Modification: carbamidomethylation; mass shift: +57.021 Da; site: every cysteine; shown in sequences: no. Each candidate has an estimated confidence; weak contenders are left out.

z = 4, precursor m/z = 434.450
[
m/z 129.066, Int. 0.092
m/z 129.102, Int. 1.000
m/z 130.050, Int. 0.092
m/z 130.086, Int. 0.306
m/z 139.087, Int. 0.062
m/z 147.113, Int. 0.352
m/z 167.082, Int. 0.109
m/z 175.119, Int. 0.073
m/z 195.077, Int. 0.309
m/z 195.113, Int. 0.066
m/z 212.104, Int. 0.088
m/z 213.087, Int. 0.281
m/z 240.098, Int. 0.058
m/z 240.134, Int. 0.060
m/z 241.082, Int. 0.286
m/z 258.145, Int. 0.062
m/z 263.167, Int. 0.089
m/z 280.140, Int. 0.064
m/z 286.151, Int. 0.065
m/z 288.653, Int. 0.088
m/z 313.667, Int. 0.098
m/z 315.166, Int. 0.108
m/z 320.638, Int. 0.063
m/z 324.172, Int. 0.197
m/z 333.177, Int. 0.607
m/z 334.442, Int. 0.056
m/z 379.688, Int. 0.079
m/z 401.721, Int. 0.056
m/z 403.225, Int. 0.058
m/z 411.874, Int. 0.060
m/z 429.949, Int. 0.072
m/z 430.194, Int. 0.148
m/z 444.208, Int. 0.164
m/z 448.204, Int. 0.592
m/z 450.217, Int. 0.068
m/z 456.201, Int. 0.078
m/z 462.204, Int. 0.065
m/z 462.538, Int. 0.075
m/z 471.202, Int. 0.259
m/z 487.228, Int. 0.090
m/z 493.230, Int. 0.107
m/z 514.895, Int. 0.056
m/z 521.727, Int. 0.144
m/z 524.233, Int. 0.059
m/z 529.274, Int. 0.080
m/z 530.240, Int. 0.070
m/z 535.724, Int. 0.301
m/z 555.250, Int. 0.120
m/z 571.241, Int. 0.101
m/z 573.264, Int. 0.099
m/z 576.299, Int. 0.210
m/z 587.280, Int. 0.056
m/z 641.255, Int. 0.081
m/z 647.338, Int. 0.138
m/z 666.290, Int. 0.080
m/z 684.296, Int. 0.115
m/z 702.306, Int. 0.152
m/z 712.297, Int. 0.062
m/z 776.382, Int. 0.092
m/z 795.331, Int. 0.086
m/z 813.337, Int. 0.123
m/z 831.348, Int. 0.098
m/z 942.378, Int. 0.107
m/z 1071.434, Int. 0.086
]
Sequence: QEEDRATEEAKN[Deamidated]GEK
Match confidence: 99%
Mods: deamidation on N12 | Formula: C68H111N21O32 | Calculated mass: 1733.7704 Da | Protein match: CapZ-interacting protein (RCSD1, Q6JBY9) | Order not fixed by the main ion series: Q1-E2, R5-E8, G13-E14
Ions assigned: 129.10 [y1-H2O], 130.09 [y1-NH3], 147.11 [y1], 240.10 [b2-H2O], 241.08 [b2-NH3], 258.15 [y2-H2O], 280.14 [y5-NH3++], 288.65 [y5++], 315.17 [y3-H2O], 320.64 [b5-H2O++], 324.17 [y6++], 333.18 [y3], 379.69 [y7-H2O++], 411.87 [y11+++], 429.95 [prec-H2O++++], 430.19 [prec-NH3++++], 444.21 [y8-H2O++], 448.20 [y4], 450.22 [y12+++], 471.20 [b8-H2O++], 493.23 [y13+++], 535.72 [b9-H2O++], 571.24 [b10-H2O++], 576.30 [y5], 641.26 [b5-NH3], 647.34 [y6], 712.30 [b6-NH3], 776.38 [y7], 813.34 [b7-NH3], 942.38 [b8-NH3]

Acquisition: The sample is from Homo sapiens. Sample conditions: clinical group: histologically normal; time: adult; material: monocytes; extract: basic reversed-phase peptide fractionation; method: basic reversed-phase fractionation, LTQ Orbitrap Elite; fraction: 24. The protease here was trypsin. The fragments were produced by HCD.